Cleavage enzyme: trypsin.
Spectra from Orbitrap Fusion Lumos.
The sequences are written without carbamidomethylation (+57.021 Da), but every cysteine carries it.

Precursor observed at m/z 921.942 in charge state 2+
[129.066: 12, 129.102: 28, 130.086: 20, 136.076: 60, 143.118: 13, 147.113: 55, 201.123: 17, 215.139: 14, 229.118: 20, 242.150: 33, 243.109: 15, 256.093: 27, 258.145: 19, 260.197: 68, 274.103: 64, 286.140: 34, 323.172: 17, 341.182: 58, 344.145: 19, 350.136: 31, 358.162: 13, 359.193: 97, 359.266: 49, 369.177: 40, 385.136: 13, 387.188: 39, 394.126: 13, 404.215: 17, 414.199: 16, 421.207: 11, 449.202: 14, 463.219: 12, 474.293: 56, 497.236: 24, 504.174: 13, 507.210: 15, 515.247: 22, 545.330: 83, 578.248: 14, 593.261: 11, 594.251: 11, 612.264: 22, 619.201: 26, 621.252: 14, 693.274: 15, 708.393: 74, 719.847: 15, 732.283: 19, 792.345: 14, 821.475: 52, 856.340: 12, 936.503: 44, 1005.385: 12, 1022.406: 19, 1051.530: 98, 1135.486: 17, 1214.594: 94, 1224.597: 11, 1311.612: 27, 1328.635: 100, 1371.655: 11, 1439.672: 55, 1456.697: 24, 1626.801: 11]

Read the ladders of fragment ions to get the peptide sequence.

The neutral mass is 1841.869 Da for the 2+ precursor at m/z 921.942.

y series (read from the C-terminus; start 19.018, water plus a proton):
y1 147.113: +128.095 = K
y2 260.197: +113.084 = L/I
y3 359.266: +99.069 = V
y4 474.293: +115.027 = D
y5 545.330: +71.037 = A
y6 708.393: +163.063 = Y
y7 821.475: +113.082 = L/I
y8 936.503: +115.028 = D
y9 1051.530: +115.027 = D
y10 1214.594: +163.064 = Y
y11 1328.635: +114.041 = N
y12 1456.697: +128.062 = Q
y14 1626.801: +170.104 = a mass that would fit A + V, or G + L/I
Final y -> MH+: 216.08 = a mass that would fit D + T, or E + S

b series, reading in from the N-terminus, initial value a proton (1.007):
b? 274.103: +273.096 = a mass that would fit C(+57.02) + L/I, or S + W
b? 387.188: +113.085 = L/I
b? 515.247: +128.059 = Q
b? 792.345: +277.098 = a mass that would fit N + Y
b? 1022.406: +230.061 = a mass that would fit D + D
b? 1135.486: +113.080 = L/I

Across the two ladders, b 274.103 to the complement of y 1626.801: 57.02 = G

Putting the steps together: <216.08>GLQNYDDLYADVLK. This is not a full sequence. Mass does not tell L from I, so L stands for either.

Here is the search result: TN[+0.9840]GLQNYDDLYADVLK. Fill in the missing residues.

- TN[+0.9840]: calculated 216.075, observed 216.08
Total: 1841.868 Da calculated, 1841.869 Da from the precursor.

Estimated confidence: 98%
Peak annotations: 1328.64: y11; 1051.53: y9; 359.19: a4; 1214.59: y10; 545.33: y5; 708.39: y6; 260.20: y2; 274.10: b3; 136.08: imm(Y); 474.29: y4; 1439.67: y12-NH3; 147.11: y1; 821.48: y7; 359.27: y3; 936.50: y8; 369.18: b4-H2O; 387.19: b4; 286.14: internal-N[+0.9840]GL; 242.15: internal-LQ; 350.14: internal-YAD; 129.10: y1-H2O; 256.09: b3-H2O; 1311.61: y11-NH3; 1456.70: y12; 497.24: b5-H2O; 612.26: b6-NH3; 515.25: b5; 130.09: y1-NH3; 229.12: internal-DL; 1022.41: b9; 344.15: internal-DDL; 1135.49: b10; 201.12: internal-DL-CO; 414.20: internal-N[+0.9840]GLQ; 243.11: internal-QN; 507.21: internal-YDDL; 719.85: y12-H2O++; 449.20: internal-YADV; 792.35: b7; 394.13: internal-YDD; 463.22: internal-DLYA; 1005.39: b9-NH3; 1626.80: y14